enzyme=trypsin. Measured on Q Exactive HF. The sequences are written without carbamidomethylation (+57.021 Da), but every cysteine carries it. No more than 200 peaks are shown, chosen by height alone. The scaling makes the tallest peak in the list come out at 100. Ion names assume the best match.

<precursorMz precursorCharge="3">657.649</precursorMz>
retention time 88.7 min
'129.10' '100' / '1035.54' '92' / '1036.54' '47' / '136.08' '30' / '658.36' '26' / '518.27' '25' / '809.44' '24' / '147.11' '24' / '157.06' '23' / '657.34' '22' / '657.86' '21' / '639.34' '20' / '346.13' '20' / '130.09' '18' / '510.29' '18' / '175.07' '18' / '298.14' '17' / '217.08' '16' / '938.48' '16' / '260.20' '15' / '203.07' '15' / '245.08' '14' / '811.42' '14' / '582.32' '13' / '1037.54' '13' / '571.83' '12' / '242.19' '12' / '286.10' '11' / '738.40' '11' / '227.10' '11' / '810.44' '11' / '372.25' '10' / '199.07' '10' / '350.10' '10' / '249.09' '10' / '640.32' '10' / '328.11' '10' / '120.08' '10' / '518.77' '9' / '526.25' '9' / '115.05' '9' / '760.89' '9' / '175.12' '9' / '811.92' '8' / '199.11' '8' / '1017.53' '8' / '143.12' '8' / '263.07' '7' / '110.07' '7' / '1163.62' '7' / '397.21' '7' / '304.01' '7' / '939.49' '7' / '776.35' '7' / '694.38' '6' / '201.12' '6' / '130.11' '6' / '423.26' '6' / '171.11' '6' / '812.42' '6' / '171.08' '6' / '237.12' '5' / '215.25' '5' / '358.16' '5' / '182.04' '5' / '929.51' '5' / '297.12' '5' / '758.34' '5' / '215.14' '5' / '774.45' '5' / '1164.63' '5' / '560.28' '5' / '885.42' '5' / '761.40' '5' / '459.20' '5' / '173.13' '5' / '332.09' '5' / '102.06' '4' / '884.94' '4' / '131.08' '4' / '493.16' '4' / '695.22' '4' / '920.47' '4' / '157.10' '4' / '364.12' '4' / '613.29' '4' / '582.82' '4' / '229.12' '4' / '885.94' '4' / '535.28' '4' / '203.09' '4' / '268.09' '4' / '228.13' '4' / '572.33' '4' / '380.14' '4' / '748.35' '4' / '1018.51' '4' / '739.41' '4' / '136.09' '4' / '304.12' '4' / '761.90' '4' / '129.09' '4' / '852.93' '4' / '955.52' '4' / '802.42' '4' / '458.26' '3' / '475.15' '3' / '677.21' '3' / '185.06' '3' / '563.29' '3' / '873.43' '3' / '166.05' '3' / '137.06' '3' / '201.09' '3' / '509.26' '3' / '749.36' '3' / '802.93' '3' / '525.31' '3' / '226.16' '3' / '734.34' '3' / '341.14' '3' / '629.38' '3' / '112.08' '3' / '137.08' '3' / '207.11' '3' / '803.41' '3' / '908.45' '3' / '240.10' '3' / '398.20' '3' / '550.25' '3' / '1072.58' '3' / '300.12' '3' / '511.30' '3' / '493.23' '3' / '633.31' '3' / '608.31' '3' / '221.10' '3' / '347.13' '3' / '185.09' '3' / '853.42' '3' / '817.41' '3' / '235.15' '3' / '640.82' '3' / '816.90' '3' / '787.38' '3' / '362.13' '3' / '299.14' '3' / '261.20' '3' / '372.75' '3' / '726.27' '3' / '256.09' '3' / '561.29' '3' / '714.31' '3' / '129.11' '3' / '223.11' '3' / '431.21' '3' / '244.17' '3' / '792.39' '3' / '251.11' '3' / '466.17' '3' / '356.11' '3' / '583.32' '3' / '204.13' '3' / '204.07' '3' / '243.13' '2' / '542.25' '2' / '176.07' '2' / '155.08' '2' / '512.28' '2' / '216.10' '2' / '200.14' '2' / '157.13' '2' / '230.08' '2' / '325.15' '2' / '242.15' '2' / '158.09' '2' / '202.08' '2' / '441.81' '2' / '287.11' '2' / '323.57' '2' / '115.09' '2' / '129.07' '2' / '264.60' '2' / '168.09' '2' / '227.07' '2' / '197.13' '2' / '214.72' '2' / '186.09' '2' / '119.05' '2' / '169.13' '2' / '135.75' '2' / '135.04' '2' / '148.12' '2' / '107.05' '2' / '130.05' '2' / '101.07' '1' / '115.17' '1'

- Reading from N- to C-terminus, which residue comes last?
  Lysine, written K.

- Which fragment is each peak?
  imm. E 102.06, y1-H2O 129.10, y1-NH3 130.09, imm. Y 136.08, imm. Y 13C 137.08, internal-AV-CO 143.12, y1 147.11, y1 13C 148.12, internal-AV 171.11, a2 175.07, a2 13C 176.07, b2-H2O 185.06, internal-TD-H2O 199.07, internal-PE-CO 199.11, internal-EA 201.09, internal-VE-CO 201.12, b2 203.07, b2 13C 204.07, internal-EL-CO 215.14, internal-TD 217.08, internal-M(+15.99)T-CO 221.10, internal-SY-CO 223.11, internal-KP 226.16, internal-DE-H2O 227.07, internal-PE 227.10, internal-VE 229.12, y2-H2O 242.19, internal-EL 243.13, internal-DE 245.08, internal-M(+15.99)T 249.09, internal-SY 251.11, y2 260.20, y2 13C 261.20, internal-DM(+15.99) 263.07, b3-CH4SO 286.10, b3-CH4SO 13C 287.11, internal-PEA 298.14, internal-TDE-H2O 328.11, b3-H2O 332.09, internal-TDE 346.13, internal-TDE 13C 347.13, b3 350.10, internal-DEL 358.16, internal-DM(+15.99)T 364.12, internal-ESY 380.14, internal-PEAV 397.21, y3 423.26, internal-M(+15.99)TDE 493.16, internal-ESYL 493.23, y4 510.29, y4 13C 511.30, y9++ 518.27, y9++ 13C 518.77, internal-PEAVE 526.25, y10++ 582.32, y10++ 13C 582.82, y10++ 13C2 583.32, y5 639.34, b6-H2O 677.21, y12-H2O++ 694.38, b6 695.22, y6 738.40, y6 13C 739.41, y13++ 760.89, y13++ 13C 761.40, y13++ 13C2 761.90, y14-H2O++ 802.42, y14-H2O++ 13C 802.93, y7 809.44, y7 13C 810.44, y14++ 811.42, y14++ 13C 811.92, y15++ 884.94, y8-H2O 920.47, y8 938.48, y8 13C 939.49, y9-H2O 1017.53, y9-NH3 1018.51, y9 1035.54, y9 13C 1036.54, y9 13C2 1037.54, y10 1163.62, y10 13C 1164.63

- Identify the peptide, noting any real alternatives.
  1) SDM(+15.99)TDELKPEAVESYLK (0.99)

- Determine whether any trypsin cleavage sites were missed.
  The peptide contains none.

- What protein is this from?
  3-oxoacyl-[acyl-carrier-protein] reductase (fabG, A0AAI8MLH5), residues 190 to 206.

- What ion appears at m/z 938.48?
  The ion y8 gives the peak at m/z 938.48; it corresponds to the last 8 residues (EAVESYLK), charge 1+.

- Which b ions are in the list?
  b2, b3 and b6.